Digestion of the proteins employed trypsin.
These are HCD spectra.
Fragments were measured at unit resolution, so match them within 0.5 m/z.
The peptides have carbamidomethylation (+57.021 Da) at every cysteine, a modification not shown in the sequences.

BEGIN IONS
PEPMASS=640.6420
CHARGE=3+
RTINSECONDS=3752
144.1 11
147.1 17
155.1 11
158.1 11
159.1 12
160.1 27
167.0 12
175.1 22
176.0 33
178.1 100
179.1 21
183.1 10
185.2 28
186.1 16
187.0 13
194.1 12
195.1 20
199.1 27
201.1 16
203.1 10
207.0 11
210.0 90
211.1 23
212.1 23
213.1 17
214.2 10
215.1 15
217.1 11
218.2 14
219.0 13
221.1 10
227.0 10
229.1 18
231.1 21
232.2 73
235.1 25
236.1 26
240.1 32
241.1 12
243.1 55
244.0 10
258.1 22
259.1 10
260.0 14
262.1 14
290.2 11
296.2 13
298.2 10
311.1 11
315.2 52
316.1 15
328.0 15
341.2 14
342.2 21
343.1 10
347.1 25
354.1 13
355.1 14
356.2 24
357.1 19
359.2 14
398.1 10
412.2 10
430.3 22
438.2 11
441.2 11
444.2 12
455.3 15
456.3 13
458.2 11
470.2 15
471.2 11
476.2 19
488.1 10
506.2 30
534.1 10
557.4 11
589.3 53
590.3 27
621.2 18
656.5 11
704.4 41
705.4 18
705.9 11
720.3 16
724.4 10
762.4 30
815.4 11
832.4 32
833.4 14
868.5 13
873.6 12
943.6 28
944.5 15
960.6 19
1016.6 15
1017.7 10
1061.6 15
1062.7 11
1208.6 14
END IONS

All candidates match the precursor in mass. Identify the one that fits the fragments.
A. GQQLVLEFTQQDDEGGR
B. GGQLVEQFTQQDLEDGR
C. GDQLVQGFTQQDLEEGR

Best fit: B

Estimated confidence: 99%
Fragment ions: 232.2 y2+; 243.1 b3+; 589.3 y5+; 704.4 y6+; 832.4 y7+; 590.3 y5+ iso1; 347.1 y3+; 356.2 b4+; 430.3 b8++; 175.1 y1+; 476.2 y4+; 960.6 b9+ or y8+; 705.4 y6+ iso1; 1061.6 y9+; 455.3 b5+; 215.1 a3+ or y2-NH3+; 1208.6 y10+; 833.4 y7+ iso1; 873.6 b16++; 458.2 y4-H2O+; 1062.7 y9+ iso1; 158.1 y1-NH3+; 438.2 b5-NH3+